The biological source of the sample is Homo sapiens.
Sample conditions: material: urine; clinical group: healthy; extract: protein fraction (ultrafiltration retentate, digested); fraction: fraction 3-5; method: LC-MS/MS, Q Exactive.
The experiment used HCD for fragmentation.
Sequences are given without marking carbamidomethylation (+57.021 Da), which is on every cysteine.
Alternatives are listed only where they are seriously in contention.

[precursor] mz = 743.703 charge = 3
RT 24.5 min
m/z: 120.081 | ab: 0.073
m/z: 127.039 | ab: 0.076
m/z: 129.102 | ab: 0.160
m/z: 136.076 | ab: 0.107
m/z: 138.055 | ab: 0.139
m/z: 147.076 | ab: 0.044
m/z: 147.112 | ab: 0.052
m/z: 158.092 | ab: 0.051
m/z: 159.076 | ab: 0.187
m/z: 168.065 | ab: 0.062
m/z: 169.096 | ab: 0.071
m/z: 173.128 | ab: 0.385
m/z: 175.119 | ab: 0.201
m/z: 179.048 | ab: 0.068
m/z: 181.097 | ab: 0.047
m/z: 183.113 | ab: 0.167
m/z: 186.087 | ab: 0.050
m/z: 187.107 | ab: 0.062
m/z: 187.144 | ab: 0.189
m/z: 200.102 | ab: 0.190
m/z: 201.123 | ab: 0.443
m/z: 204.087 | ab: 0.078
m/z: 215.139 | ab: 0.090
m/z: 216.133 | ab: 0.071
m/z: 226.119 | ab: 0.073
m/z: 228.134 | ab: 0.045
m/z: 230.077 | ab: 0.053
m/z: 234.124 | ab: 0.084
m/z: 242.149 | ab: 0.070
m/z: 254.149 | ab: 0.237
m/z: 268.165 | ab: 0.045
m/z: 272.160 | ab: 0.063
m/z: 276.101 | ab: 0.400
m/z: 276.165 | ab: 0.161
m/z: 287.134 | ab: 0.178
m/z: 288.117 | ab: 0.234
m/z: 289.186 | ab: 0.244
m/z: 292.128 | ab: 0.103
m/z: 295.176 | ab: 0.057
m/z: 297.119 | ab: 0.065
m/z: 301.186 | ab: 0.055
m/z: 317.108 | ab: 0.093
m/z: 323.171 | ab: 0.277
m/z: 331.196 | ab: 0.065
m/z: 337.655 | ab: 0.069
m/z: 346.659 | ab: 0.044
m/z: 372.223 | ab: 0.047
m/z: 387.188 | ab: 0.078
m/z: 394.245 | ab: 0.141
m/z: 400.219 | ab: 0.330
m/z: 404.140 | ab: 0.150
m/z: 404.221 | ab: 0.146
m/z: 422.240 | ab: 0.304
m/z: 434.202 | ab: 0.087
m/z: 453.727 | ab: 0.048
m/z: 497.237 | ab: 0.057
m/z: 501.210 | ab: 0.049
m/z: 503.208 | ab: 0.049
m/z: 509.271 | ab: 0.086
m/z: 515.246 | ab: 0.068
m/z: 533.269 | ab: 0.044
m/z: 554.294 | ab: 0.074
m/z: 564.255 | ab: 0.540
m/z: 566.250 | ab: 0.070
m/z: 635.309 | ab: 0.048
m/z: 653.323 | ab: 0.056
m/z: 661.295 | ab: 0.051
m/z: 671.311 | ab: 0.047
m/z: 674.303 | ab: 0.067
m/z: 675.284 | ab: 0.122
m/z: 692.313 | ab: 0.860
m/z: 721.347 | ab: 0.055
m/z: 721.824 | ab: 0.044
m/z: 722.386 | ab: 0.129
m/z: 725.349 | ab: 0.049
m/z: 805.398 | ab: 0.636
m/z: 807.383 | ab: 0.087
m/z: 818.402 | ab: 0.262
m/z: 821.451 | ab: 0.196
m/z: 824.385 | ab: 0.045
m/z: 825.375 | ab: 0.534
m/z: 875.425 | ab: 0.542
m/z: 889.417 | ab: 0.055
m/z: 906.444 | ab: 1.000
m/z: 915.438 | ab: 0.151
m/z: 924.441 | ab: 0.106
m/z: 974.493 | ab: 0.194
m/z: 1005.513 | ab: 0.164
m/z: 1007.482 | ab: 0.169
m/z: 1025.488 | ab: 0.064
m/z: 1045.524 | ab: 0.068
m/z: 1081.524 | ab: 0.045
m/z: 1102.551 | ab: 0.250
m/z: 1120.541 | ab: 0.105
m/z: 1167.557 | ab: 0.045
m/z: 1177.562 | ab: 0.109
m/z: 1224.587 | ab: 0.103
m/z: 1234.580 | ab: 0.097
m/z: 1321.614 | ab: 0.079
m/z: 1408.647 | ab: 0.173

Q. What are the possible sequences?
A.
* LSAQPGPAVSSGGDVTLQCQTR [99%]

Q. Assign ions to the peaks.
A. 158.092: y1-NH3, 159.076: int. SA, 169.096: int. PA, 173.128: a2, 175.119: y1, 183.113: b2-H2O, 187.107: int. VS, 187.144: int. TL-CO, 200.102: int. AQ, 201.123: b2, 215.139: int. TL, 226.119: int. QP, 230.077: int. GGD, 242.149: int. LQ, 254.149: b3-H2O, 268.165: int. PAV, 272.160: b3, 276.165: y2, 287.134: int. SAQ, 317.108: int. SGGD, 323.171: int. PGPA, 337.655: y5-H2O 2+, 346.659: y5 2+, 372.223: a4, 400.219: b4, 404.221: y3, 422.240: int. PGPAV, 453.727: y7 2+, 509.271: int. PGPAVS, 554.294: b6, 564.255: y4, 674.303: y5-H2O, 675.284: y5-NH3, 692.313: y5, 722.386: b8, 805.398: y6, 821.451: b9, 889.417: y7-NH3, 906.444: y7, 915.438: y18 2+, 1005.513: y8, 1120.541: y9, 1177.562: y10, 1224.587: b14, 1234.580: y11, 1321.614: y12, 1408.647: y13

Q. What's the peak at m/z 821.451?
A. The ion b9 accounts for m/z 821.451: the first 9 residues (LSAQPGPAV), charge 1+.

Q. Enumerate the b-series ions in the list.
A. b2, b3, b4, b6, b8, b9 and b14.

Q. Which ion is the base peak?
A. Assignment for m/z 906.444: y7, i.e. the last 7 residues (TLQCQTR), charge 1+.